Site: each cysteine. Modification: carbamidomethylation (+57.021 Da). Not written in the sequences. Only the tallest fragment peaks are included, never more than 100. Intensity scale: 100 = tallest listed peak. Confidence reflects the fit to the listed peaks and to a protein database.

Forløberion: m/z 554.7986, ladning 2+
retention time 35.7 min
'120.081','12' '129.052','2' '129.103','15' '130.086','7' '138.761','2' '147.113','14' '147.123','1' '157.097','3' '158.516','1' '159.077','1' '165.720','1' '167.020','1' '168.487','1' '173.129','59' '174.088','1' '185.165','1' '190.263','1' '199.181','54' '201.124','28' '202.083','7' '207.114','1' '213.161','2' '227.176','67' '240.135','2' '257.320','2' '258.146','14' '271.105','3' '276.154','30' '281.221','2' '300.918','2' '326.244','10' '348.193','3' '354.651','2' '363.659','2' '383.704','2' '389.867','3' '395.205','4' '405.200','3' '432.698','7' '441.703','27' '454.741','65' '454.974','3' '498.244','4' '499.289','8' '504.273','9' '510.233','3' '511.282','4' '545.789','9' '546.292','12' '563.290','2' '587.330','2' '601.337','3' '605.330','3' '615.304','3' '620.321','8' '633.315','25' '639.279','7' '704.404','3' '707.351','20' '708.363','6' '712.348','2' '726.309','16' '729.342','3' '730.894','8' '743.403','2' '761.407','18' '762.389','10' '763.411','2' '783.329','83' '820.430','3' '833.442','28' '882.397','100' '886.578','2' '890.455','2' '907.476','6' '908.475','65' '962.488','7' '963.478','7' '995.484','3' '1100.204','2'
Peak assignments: 120.081 (imm. F) | 129.103 (y1-H2O) | 130.086 (y1-NH3) | 147.113 (y1) | 173.129 (a2) | 201.124 (b2) | 258.146 (y2-H2O) | 276.154 (y2) | 348.193 (b3) | 405.200 (y3) | 454.741 (y7++) | 504.273 (y4) | 511.282 (y8++) | 545.789 (precursor-H2O++) | 546.292 (precursor-NH3++) | 605.330 (b5) | 615.304 (y5-H2O) | 633.315 (y5) | 704.404 (b6) | 761.407 (y6) | 833.442 (b7) | 908.475 (y7) | 962.488 (b8)
Peptide: SIFKEVEEK
Probability: 99%
Not ruled out: none
Elemental formula: C50H81N11O17
Calculated mass: 1107.5812 Da
Mass error: +1.3 ppm
Explained intensity: 45%
Bond coverage: 8 of 8
Protein: Pre-rRNA-processing protein TSR1 homolog (TSR1, Q2NL82)

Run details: The sample is from Homo sapiens. The protease here was trypsin. Fragmentation = HCD.